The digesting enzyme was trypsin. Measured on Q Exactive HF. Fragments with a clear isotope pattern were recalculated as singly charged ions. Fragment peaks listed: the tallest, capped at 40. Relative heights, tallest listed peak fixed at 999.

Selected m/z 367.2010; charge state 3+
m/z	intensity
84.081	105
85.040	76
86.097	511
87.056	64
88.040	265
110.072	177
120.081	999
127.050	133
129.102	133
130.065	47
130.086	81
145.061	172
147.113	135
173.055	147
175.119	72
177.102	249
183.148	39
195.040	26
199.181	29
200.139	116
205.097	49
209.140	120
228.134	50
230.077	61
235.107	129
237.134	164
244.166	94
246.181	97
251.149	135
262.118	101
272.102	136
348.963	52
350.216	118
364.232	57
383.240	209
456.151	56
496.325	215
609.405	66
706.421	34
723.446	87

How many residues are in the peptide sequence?
Its length is 10 residues.

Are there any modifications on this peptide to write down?
No modifications to list.

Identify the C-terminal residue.
Lysine [K].

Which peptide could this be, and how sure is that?
DGGFNIIHVK
Match probability: 99%

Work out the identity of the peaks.
m/z 84.081: K-NH3 immonium
m/z 86.097: L/I immonium
m/z 87.056: N immonium
m/z 88.040: a1
m/z 110.072: H immonium
m/z 120.081: F immonium
m/z 129.102: y1-H2O
m/z 130.086: y1-NH3
m/z 145.061: a2
m/z 147.113: y1
m/z 173.055: b2
m/z 177.102: GF-CO internal
m/z 200.139: NI-CO internal
m/z 205.097: GF internal
m/z 209.140: HV-CO internal
m/z 228.134: NI internal
m/z 230.077: b3
m/z 237.134: HV internal
m/z 246.181: y2
m/z 251.149: IH internal
m/z 262.118: FN internal
m/z 350.216: IHV internal
m/z 364.232: IIH internal
m/z 383.240: y3
m/z 496.325: y4
m/z 609.405: y5
m/z 706.421: y6-NH3
m/z 723.446: y6

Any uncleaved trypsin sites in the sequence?
It has none.

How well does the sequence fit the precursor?
Theoretical m/z 367.2013; mass error -0.9 ppm.

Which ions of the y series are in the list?
y1, y2, y3, y4, y5 and y6.